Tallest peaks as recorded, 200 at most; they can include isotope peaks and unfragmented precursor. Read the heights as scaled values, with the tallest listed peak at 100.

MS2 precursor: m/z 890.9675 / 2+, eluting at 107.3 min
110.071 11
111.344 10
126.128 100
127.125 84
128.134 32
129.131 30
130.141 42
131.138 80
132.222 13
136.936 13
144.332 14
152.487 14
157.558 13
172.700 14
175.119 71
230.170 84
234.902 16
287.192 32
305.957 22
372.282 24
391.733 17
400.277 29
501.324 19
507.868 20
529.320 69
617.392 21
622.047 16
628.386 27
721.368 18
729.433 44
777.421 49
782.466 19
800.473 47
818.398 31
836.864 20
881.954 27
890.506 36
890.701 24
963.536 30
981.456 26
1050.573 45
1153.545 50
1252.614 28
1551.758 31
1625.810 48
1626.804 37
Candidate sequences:
* (tmt)-GLEVTAYSPLGSSDR | very high, 99%
Mods: a TMT 6/10/11-plex tag on the N-terminus
Monoisotopic mass: 1779.9206 Da
Mass error: -0.1 ppm
Share of listed intensity explained: 69%
Backbone bonds with an ion: 9 of 14
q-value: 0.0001
Species: Felis catus
Observed mass: 1779.920 Da
Order taken from the database: P9-D14
Peak assignments: 126.128 [reporter ion], 127.125 [reporter ion], 128.134 [reporter ion], 129.131 [reporter ion], 130.141 [reporter ion], 131.138 [reporter ion], 175.119 [y1+], 230.170 [intact tag], 287.192 [b1+], 372.282 [a2+], 400.277 [b2+], 501.324 [a3+], 529.320 [b3+], 628.386 [b4+], 729.433 [b5+], 782.466 [b6-H2O+], 800.473 [b6+], 818.398 [y8+], 881.954 [p-H2O++], 963.536 [b7+], 981.456 [y9+], 1050.573 [b8+], 1153.545 [y11+], 1252.614 [y12+]

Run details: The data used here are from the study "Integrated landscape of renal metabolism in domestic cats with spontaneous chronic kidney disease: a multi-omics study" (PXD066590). The sample is from Felis catus. Conditions of this sample: material: kidney medulla. Cleavage enzyme: trypsin. The instrument was Orbitrap Fusion Lumos.